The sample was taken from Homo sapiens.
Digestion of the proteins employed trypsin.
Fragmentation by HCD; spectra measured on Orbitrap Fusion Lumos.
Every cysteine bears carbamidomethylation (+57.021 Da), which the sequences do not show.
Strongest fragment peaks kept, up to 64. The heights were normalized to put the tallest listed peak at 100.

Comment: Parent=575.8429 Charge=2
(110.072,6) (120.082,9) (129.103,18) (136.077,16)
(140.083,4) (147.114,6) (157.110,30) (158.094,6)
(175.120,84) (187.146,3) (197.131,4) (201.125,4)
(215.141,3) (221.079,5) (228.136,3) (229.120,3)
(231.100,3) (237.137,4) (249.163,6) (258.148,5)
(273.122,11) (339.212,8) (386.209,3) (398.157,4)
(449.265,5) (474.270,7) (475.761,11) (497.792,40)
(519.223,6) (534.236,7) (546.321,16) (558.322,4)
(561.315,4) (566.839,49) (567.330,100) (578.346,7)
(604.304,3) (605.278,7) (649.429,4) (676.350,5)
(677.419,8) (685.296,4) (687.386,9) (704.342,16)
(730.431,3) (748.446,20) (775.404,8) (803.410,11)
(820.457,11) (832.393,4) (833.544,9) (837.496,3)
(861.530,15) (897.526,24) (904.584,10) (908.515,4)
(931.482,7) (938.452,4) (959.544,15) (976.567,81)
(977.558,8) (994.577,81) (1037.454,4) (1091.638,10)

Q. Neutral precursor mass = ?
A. Multiplying (m/z − 1.00728) by 2 gives a neutral mass of 1149.671 Da.

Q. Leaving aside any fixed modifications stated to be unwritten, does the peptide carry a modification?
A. No.

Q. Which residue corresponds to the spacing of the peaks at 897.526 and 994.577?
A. The separation is 97.051, consistent with proline (P) at residue mass 97.053.

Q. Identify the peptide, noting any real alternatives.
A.
#1 RPPINVAIDR (very strong)

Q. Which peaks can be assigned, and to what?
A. y1 175.120, y4 474.270, y6 687.386, y8 897.526, y8++ 449.265, y9 994.577, y9++ 497.792, b5 578.346, b6 677.419, b6++ 339.212, b7 748.446, b8 861.530, b9 976.567, y1-H2O 157.110, y1-NH3 158.094, y2-NH3 273.122, y3-NH3 386.209, y9-NH3 977.558, b2-NH3 237.137, b5-NH3 561.315, b9-NH3 959.544, a8 833.544, parent-H2O++ 566.839, parent-NH3++ 567.330, int(ID-CO) 201.125, int(IN) 228.136, int(ID) 229.120

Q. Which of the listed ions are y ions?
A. y1, y4, y6, y8 and y9.

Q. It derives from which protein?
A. Ribonuclease P protein subunit p30 (RPP30, P78346), residues 139 to 148.

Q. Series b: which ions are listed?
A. b5, b6, b7, b8 and b9.

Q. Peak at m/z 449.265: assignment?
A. At m/z 449.265: y8++, corresponding to the last 8 residues (PINVAIDR), charge 2+.